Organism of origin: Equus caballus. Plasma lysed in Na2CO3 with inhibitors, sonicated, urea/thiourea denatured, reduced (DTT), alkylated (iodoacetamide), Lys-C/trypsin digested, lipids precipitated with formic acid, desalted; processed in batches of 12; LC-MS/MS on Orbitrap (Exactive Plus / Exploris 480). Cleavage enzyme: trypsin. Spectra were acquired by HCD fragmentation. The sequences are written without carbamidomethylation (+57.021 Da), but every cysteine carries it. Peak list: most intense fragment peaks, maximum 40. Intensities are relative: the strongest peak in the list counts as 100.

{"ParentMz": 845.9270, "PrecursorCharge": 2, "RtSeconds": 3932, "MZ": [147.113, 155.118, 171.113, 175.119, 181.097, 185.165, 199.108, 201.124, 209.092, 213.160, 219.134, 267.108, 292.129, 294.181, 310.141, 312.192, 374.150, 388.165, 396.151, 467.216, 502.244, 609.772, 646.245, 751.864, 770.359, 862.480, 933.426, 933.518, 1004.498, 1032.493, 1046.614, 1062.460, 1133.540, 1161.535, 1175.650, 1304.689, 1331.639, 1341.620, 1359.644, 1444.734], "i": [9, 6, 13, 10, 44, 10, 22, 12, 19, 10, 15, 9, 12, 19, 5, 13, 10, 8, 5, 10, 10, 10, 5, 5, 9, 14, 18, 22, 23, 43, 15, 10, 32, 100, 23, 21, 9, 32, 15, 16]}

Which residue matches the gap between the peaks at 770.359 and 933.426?
The interval measures 163.067 and matches tyrosine (Y), residue mass 163.063.

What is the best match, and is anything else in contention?
VMDRPGNYVEPTIVT
Posterior probability: 99%

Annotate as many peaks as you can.
| m/z | ion |
|---|---|
| 201.124 | y2-H2O |
| 219.134 | y2 |
| 294.181 | int. PTI-H2O |
| 312.192 | int. PTI |
| 467.216 | b8(2+) |
| 502.244 | b4 |
| 770.359 | b7 |
| 933.426 | b8 |
| 1004.498 | a9 |
| 1032.493 | b9 |
| 1133.540 | a10 |
| 1161.535 | b10 |
| 1331.639 | a12 |
| 1341.620 | b12-H2O |
| 1359.644 | b12 |

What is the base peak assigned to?
m/z 1161.535 = b10; the first 10 residues (VMDRPGNYVE), charge 1+.

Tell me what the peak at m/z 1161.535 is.
The identity of the m/z 1161.535 peak is b10: the first 10 residues (VMDRPGNYVE), charge 1+.

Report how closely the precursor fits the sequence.
By calculation the m/z is 845.9271, which means an error of -0.1 ppm.

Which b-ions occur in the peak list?
b4, b7, b8, b9, b10 and b12.